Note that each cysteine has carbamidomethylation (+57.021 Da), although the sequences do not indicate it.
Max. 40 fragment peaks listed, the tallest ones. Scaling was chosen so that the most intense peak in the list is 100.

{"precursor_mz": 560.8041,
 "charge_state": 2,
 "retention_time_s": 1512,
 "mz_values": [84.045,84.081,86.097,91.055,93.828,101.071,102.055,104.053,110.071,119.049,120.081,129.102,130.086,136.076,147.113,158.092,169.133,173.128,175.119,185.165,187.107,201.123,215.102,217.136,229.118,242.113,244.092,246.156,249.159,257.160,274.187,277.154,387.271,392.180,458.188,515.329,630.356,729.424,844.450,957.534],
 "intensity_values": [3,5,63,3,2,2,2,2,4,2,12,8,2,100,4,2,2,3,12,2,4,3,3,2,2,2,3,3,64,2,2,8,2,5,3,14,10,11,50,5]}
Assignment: YIDVDQLVR (prob. 0.99)
Modifications: none; Calculated mass: 1119.5924 Da; Mass error: +1.1 ppm; Matched intensity: 86%; Bond coverage: 8 of 8; Neutral mass: 1119.594 Da; Order taken from the database: none
Fragment matches:
- 136.076: Y immonium
- 249.159: a2+
- 86.097: L/I immonium
- 844.450: y7+
- 515.329: y4+
- 175.119: y1+
- 729.424: y6+
- 630.356: y5+
- 277.154: b2+
- 957.534: y8+
- 392.180: b3+
- 187.107: internal-DV-CO
- 244.092: internal-DQ
- 201.123: internal-ID-CO
- 458.188: internal-DVDQ
- 84.045: Q-NH3 immonium
- 215.102: internal-DV
- 229.118: internal-ID
- 274.187: y2+
- 387.271: y3+
- 257.160: y2-NH3+
- 101.071: Q immonium
- 158.092: y1-NH3+

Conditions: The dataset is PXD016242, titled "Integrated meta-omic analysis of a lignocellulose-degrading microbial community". Sample details: organism: SEM1b microbial consortium (Ruminiclostridium thermocellum, Coprothermobacter proteolyticus, Methanothermobacter thermautotrophicus and others); material: cells from culture; medium: spruce cellulose medium; time: 13 h. Proteolysis: trypsin. The peptide ions were fragmented by HCD; the mass spectrometer was Q Exactive.